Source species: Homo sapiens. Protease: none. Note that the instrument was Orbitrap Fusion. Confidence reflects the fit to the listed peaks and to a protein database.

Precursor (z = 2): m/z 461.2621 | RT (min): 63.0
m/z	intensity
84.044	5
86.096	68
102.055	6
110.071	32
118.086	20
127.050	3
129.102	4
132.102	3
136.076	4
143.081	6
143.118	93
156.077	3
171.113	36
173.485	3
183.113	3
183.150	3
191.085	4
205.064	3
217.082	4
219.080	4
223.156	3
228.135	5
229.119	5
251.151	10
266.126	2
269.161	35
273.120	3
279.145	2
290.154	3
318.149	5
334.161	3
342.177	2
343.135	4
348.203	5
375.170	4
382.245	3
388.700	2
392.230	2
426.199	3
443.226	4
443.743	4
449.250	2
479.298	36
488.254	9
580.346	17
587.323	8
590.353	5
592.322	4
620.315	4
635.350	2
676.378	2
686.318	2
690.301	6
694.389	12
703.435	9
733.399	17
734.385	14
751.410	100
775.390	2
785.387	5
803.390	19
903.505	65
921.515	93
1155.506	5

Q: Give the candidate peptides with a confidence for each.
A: GLGNTPLHL
Estimated probability: 99%

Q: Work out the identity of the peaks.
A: y1 (132.102) | y2 (269.161) | y3 (382.245) | y4 (479.298) | y5 (580.346) | y6 (694.389) | y7 (751.410) | b2 (171.113) | b3 (228.135) | b4 (342.177) | b5 (443.226) | y2-H2O (251.151) | y6-H2O (676.378) | y7-H2O (733.399) | y7-NH3 (734.385) | b5-NH3 (426.199) | b7-H2O (635.350) | a2 (143.118) | prec (921.515) | internal GNT (273.120) | internal PLH (348.203) | internal TPLH (449.250) | L/I immonium (86.096) | H immonium (110.071)
Probable second peptide in the scan: AVM(ox)GIVSEV/2 at m/z 460.74, with y1 (118.086) | b3 (318.149) | y3 (334.161) | b4 (375.170) | b5 (488.254) | b6 (587.323)